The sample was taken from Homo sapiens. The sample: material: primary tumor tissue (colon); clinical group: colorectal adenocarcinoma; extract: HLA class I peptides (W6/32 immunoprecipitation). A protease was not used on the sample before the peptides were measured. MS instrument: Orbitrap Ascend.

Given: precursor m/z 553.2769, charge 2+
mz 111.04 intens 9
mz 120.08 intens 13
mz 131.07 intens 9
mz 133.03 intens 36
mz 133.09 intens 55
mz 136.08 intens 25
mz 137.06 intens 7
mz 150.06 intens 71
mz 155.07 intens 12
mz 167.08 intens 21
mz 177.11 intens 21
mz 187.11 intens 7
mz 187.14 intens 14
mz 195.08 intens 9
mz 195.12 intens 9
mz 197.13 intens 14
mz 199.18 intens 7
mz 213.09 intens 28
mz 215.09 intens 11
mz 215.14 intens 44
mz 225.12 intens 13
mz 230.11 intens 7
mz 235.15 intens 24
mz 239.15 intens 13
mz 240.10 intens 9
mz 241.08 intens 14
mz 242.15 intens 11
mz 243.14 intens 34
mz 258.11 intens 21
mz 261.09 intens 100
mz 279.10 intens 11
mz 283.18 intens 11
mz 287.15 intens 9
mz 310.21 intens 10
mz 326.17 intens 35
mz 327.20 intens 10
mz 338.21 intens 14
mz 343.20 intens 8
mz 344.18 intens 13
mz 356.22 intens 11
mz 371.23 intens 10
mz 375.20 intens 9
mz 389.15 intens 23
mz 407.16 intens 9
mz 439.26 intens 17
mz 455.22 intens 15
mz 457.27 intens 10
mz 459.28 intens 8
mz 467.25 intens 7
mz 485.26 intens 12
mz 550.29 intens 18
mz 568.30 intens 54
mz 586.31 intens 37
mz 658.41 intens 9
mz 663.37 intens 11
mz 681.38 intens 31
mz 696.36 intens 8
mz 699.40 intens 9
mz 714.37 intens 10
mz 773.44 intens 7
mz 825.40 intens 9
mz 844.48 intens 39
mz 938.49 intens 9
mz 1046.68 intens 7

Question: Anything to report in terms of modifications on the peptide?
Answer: No modifications to list.

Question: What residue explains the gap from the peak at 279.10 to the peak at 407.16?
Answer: Subtraction gives 128.06, which matches the residue mass of glutamine (Q) (128.06).

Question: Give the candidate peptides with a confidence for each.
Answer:
1. ELIETIQEM (prob. 0.99)

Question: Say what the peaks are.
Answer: 150.06 y1 | 279.10 y2 | 407.16 y3 | 243.14 b2 | 356.22 b3 | 485.26 b4 | 586.31 b5 | 699.40 b6 | 261.09 y2-H2O | 389.15 y3-H2O | 225.12 b2-H2O | 338.21 b3-H2O | 467.25 b4-H2O | 568.30 b5-H2O | 681.38 b6-H2O | 938.49 b8-H2O | 215.14 a2 | 457.27 a4 | 230.11 internal QE-CO | 240.10 internal QE-H2O | 242.15 internal IQ | 258.11 internal QE | 326.17 internal IET-H2O | 343.20 internal TIQ | 344.18 internal IET

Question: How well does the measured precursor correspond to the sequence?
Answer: The deviation from the calculated m/z of 553.2759 is +1.8 ppm.

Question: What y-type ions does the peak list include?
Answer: y1, y2 and y3.